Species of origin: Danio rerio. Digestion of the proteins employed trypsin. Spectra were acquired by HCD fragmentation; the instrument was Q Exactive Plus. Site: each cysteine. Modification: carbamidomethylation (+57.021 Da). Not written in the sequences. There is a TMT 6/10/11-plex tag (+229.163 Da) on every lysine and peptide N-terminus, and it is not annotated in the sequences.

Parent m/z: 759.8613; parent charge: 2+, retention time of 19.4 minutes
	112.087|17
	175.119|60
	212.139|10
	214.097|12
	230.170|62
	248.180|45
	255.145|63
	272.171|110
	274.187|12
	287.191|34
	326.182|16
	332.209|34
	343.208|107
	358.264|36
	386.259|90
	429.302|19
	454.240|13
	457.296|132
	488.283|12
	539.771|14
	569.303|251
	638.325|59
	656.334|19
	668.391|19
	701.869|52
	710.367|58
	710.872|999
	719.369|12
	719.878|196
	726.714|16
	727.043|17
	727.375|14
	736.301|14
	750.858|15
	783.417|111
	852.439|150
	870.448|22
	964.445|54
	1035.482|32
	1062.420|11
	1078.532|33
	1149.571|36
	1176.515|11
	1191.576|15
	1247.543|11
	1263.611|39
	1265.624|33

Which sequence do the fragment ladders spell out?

The uncharged mass of the precursor at m/z 759.8613 (2+) is 1517.708 Da.

For the y series, read from the C-terminus and start from water plus a proton (19.018):
y1 175.119: +156.101 = R
y2 272.171: +97.052 = P
y3 343.208: +71.037 = A
y5 569.303: +226.095 = a gap that could be E + P
y6 736.301: +166.998 = S(+79.97)
y? 1062.420: +326.119 = a gap consistent with Y + Y
Interval from the last y ion to the full peptide (MH+): 456.30 = a gap that could be A + R, or L/I + N, or Q + V, after taking off the terminal +229.16

b series (read from the N-terminus; start 1.007, a proton):
b1 287.191: +286.184 = G with the terminal +229.16
b2 386.259: +99.068 = V
b3 457.296: +71.037 = A
b5 668.391: +211.095 = a gap that could be N + P
b6 783.417: +115.026 = D
b? 1176.515: +393.098 = an unread stretch
b? 1247.543: +71.028 = A
End of the b ladder to MH+ - H2O: 253.16 = a gap that could be P + R

Reading, N- to C-terminus: GVA<gap 211.095>DS(+79.97)<gap 226.095>APR (unresolved stretches are given as masses).

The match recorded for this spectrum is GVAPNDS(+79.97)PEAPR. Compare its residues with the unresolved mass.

211.095 = PN (calculated 211.096)
226.095 = PE (calculated 226.095)
Its calculated mass is 1517.708 Da, and the precursor gives 1517.708.

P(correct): 0.99
Fragment annotation: precursor-H3PO4 2+ (710.872); y5 (569.303); b7-H3PO4 (852.439); b3 (457.296); b6 (783.417); y2 (272.171); y3 (343.208); b2 (386.259); y2-NH3 (255.145); cleaved tag (230.170); y1 (175.119); y6-H3PO4 (638.325); y9-H3PO4 (964.445); a2 (358.264); b10-H3PO4 (1149.571); b1 (287.191); b9-H3PO4 (1078.532); y10-H3PO4 (1035.482); b5 (668.391); a3 (429.302); immonium R-NH3 (112.087); y3-NH3 (326.182); precursor-H2O 2+ (750.858); y6 (736.301); y4-H2O (454.240); y9 (1062.420); b9 (1176.515); b10 (1247.543)